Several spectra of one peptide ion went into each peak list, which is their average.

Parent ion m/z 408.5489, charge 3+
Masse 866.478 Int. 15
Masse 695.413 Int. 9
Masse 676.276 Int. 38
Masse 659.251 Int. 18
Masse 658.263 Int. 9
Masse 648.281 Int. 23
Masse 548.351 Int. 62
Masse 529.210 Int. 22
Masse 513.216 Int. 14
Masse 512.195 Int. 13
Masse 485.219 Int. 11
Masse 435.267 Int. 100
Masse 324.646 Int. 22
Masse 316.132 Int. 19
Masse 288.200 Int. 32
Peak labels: {"288.200": "y2", "435.267": "y3", "548.351": "y4", "695.413": "y5", "866.478": "y7", "529.210": "b5", "676.276": "b6", "658.263": "b6-H2O", "659.251": "b6-NH3", "648.281": "a6"}
Putative peptide: YGHNGFLFLR
Match probability: 99%
Alternatives: nothing close
Modifications: none; Explained intensity: 81%; Bonds covered: 5 of 9; Source protein: Cytochrome P450 71C3 (CYP71C3, P93703); Protein positions: 88-97; Organism: Zea mays; Order taken from the database: Y1-H3, N4-G5, L9-R10

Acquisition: organism=Zea mays. Fragmentation: CID.